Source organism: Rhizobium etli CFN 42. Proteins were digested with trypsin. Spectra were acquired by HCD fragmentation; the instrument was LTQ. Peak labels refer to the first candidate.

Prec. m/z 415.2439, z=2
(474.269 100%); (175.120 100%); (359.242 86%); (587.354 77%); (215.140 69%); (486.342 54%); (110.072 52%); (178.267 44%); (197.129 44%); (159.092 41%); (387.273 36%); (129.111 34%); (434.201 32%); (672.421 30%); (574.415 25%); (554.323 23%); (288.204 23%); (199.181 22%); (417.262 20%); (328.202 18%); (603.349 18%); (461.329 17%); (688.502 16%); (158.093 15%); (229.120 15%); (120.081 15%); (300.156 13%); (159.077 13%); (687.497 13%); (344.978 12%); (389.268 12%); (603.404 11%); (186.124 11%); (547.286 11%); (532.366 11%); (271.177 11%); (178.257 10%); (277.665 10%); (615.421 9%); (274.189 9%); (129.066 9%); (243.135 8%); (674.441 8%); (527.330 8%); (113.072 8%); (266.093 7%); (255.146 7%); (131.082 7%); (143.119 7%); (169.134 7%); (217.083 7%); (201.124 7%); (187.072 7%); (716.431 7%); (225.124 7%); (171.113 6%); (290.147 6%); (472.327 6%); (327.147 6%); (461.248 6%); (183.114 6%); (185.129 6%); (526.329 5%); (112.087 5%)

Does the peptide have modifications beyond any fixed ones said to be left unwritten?
No, there is none to report.

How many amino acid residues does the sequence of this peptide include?
It contains 7 residues.

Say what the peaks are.
y1 175.120; y2 288.204; y3 359.242; y4 474.269; y5 587.354; b2 243.135; y1-NH3 158.093; y2-NH3 271.177; b2-H2O 225.124; a2 215.140; internal LDA 300.156; immonium R-NH3 112.087

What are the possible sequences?
EILDAIR
Certainty: probable, 95%
Could also be: none close

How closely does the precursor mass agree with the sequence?
Error +3.3 ppm vs. calculated m/z 415.2425.

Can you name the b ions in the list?
b2.

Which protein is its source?
Hypothetical conserved protein (RHE_CH03798, Q2K3P0), residues 857 to 863.

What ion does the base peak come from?
The signal at m/z 474.269 corresponds to y4, namely the last 4 residues (DAIR), charge 1+.